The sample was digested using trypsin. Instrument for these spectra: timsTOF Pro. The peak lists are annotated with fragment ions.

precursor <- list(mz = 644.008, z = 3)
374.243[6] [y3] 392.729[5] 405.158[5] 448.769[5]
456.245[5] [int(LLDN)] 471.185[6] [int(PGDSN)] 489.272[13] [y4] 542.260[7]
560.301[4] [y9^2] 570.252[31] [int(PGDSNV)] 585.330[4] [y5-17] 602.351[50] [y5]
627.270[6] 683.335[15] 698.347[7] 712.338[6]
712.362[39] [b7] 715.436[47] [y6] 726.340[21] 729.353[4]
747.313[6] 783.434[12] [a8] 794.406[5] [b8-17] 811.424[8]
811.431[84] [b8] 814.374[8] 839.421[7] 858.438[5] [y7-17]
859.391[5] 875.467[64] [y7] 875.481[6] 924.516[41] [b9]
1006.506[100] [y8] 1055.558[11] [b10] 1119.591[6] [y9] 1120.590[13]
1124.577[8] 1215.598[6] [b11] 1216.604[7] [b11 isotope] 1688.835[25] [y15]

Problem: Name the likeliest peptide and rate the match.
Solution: {"IKPGDSNVIMC[Carbamidomethyl]LLDNLK": "very strong"}

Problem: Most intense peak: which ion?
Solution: m/z 1006.506 is due to y8, that is, the last 8 residues (MCLLDNLK), charge 1+.